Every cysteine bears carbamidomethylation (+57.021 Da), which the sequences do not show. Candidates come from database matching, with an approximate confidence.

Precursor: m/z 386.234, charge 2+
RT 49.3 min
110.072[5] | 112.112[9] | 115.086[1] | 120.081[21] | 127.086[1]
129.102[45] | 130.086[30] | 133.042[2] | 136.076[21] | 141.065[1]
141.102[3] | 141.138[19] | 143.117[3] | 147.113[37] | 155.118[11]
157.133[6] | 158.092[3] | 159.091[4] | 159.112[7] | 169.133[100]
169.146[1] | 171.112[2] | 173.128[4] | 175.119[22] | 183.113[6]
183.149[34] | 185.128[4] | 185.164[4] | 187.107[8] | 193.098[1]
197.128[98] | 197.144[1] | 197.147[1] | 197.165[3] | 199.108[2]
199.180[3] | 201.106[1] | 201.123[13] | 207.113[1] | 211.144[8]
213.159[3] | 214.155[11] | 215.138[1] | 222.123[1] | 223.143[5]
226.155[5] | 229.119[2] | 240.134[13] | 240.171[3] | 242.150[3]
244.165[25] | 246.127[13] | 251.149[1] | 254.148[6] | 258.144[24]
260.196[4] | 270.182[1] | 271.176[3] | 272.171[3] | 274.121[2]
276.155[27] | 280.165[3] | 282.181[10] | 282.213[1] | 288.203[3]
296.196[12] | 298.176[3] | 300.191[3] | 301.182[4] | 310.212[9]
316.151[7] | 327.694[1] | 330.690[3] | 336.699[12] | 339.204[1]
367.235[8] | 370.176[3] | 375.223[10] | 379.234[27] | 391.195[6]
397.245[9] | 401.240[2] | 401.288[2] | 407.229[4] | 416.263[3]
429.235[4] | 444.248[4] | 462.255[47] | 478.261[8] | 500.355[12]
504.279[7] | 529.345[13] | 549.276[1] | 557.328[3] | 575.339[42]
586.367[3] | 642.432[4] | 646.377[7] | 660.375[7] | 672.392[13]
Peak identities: 147.113 (y1); 276.155 (y2); 375.223 (y3); 462.255 (y4); 575.339 (y5); 646.377 (y6); 197.128 (b2); 310.212 (b3); 397.245 (b4); 129.102 (y1-H2O); 130.086 (y1-NH3); 258.144 (y2-H2O); 444.248 (y4-H2O); 557.328 (y5-H2O); 379.234 (b4-H2O); 169.133 (a2); 157.133 (int. AI-CO); 159.112 (int. SV-CO); 173.128 (int. IS-CO); 183.113 (int. IS-H2O); 185.128 (int. AI); 187.107 (int. SV); 201.123 (int. IS); 229.119 (int. VE); 282.181 (int. ISV-H2O); 300.191 (int. ISV); 316.151 (int. SVE); 429.235 (int. ISVE)
Top candidate: (+26)-VAISVEK (confidence 0.75)

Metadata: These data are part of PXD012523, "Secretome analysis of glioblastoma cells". Taxonomy: Homo sapiens. Sample details: strain: LN308 glioblastoma cell line; material: conditioned medium (secretome); medium: serum-free DMEM; extract: ethanol-precipitated proteins, tryptic digest. The sample was digested using trypsin. MS instrument: Q Exactive | fragmentation: HCD.